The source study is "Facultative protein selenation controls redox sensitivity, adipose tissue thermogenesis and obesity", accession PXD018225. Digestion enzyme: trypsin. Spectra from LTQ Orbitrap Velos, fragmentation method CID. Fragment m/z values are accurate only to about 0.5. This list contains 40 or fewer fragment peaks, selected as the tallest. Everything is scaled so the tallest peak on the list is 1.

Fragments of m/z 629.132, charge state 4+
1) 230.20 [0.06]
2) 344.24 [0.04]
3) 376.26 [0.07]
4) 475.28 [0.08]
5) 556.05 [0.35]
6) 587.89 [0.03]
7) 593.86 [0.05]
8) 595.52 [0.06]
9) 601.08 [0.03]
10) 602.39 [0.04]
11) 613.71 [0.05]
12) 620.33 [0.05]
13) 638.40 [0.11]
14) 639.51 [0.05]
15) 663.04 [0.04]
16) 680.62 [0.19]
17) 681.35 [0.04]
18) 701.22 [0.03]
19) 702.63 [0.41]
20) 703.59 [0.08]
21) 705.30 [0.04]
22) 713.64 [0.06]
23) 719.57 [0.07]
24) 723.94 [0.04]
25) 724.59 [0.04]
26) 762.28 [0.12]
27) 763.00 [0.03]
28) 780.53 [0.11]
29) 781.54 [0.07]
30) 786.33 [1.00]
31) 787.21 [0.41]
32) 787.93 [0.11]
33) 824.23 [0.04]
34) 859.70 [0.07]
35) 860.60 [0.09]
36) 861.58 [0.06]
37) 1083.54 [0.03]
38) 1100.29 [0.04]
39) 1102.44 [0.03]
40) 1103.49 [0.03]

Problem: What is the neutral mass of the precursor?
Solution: It is 2512.499 Da, since (m/z − 1.00728) × 4 gives that value.

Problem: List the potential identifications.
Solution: [TMT6plex]-NMPFLK[TMT6plex]VDK[TMT6plex]DYVK[TMT6plex] (confidence 99%)

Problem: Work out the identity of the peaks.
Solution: 344.24: b1 | 376.26: y1 | 556.05: y5++ | 595.52: b6++ | 638.40: y3 | 639.51: y3 M+1 | 663.04: y7++ | 680.62: y11+++ or b11+++ | 702.63: b8++

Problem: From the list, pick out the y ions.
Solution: y1, y3, y5 and y7.

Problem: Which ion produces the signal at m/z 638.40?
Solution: The identity of the m/z 638.40 peak is y3: the last 3 residues (YVK), charge 1+.

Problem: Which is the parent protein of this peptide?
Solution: Sphingosine-1-phosphate lyase 1 (Sgpl1, Q8R0X7), residues 102 to 114.

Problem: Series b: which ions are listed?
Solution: b1, b6 and b8.